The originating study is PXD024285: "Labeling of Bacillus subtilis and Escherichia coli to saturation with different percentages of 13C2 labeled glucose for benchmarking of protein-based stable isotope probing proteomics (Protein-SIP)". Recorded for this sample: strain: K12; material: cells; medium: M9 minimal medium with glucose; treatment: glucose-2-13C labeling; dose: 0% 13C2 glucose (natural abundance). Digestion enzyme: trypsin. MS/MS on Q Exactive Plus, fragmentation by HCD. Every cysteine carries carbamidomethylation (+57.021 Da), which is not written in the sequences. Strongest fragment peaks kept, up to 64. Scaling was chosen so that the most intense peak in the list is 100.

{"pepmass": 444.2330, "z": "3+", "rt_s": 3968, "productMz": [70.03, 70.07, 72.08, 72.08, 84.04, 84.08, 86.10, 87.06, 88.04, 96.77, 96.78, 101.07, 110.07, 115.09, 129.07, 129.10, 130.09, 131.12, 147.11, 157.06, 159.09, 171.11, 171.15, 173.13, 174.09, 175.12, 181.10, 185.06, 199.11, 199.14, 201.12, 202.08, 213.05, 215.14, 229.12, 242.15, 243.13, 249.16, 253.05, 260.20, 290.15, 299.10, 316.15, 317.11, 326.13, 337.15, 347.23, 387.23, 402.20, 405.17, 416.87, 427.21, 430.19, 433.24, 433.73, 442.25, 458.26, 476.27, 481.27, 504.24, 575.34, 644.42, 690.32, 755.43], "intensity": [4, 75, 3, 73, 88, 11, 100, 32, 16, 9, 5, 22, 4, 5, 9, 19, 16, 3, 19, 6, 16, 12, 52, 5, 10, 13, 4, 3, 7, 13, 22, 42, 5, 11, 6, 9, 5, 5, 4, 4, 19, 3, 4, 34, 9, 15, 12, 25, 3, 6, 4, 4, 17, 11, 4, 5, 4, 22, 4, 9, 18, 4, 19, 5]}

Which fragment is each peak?
147.11: y1+; 260.20: y2+; 347.23: y3+; 476.27: y4+; 575.34: y5+; 387.23: y7++; 202.08: b2+; 317.11: b3+; 430.19: b4+; 129.10: y1-H2O+; 130.09: y1-NH3+; 458.26: y4-H2O+; 755.43: y7-H2O+; 442.25: y8-H2O++; 185.06: b2-NH3+; 299.10: b3-H2O+; 87.06: a1+; 174.09: a2+; 402.20: a4+; 171.11: internal PT-CO; 173.13: internal TV-CO; 181.10: internal PT-H2O; 199.11: internal PT; 201.12: internal TV; 229.12: internal DI; 242.15: internal IQ; 316.15: internal SDI; 70.07: immonium P; 72.08: immonium V; 84.04: immonium E-H2O; 84.08: immonium K-NH3; 86.10: immonium L/I; 88.04: immonium D; 101.07: immonium Q

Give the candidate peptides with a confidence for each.
NSDIQPTVESLK, confident, 99%

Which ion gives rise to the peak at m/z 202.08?
The peak at m/z 202.08 comes from b2+, that is, the first 2 residues (NS), charge 1+.

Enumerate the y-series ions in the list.
y1, y2, y3, y4, y5 and y7.

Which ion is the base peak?
m/z 86.10 is identified as immonium L/I, representing the immonium ion of leucine or isoleucine.

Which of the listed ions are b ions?
b2, b3 and b4.